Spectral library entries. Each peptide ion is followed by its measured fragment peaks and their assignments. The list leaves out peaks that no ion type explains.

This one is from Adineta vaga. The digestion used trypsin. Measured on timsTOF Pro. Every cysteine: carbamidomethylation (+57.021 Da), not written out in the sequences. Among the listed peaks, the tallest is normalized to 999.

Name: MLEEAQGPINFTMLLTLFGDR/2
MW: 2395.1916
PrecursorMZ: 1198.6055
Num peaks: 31
347.1685 290 y3
374.1727 227 b3
475.2227 135 a4
494.2361 620 y4
503.2202 304 b4
574.2555 444 b5
607.3214 368 y5
674.3152 101 a6
684.3046 70 b6-H2O
702.3145 999 b6
708.3669 765 y6
731.3338 73 a7
742.3144 124 b7-NH3
759.3337 729 b7
821.4485 657 y7
847.9481 75 y15(2+)
848.4460 134 y15(2+) isotope
903.4759 72 y16-NH3(2+)
911.9728 270 y16(2+)
934.5345 426 y8
947.4998 150 y17(2+)
969.4697 196 b9
1012.0187 90 y18(2+)
1065.5725 130 y9
1076.5403 114 y19(2+)
1166.6206 262 y10
1189.5939 85 parent-H2O(2+)
1190.0890 359 parent-NH3(2+)
1313.6930 79 y11
1314.7031 101 y11 isotope
1427.7377 100 y12
Estimated confidence: 99%

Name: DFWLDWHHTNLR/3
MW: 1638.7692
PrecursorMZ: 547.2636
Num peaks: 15
389.2067 147 y6(2+)
482.2550 207 y7(2+)
503.2962 349 y4
531.2560 149 y8-NH3(2+)
539.7652 465 y8(2+)
552.2616 141 int(LDWH)
596.3077 502 y9(2+)
596.8100 508 y9(2+) isotope
622.3406 104 y5-H2O
640.3575 999 y5
680.3401 126 y10-H2O(2+)
689.3491 739 y10(2+)
689.8483 874 y10(2+) isotope
777.4138 446 y6
963.4948 146 y7
Estimated confidence: 99%

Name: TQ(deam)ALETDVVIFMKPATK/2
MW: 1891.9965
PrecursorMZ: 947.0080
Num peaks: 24
231.0974 300 b2
302.1362 999 b3
387.2277 218 a4
397.2083 163 b4-H2O
415.2199 265 b4
416.2512 925 y4
544.2607 968 b5
544.3456 755 y5
675.3903 672 y6
760.3361 339 b7
796.4507 180 y14(2+)
822.4550 950 y7
831.4086 266 a8
831.9662 199 y15(2+)
841.3920 372 b8-H2O
859.4059 471 b8
935.5360 933 y8
938.0085 448 parent-H2O(2+)
940.4587 256 b9-H2O
958.4752 643 b9
1034.6064 778 y9
1071.5679 159 b10
1248.7057 306 y11
1349.7656 193 y12
Estimated confidence: 99%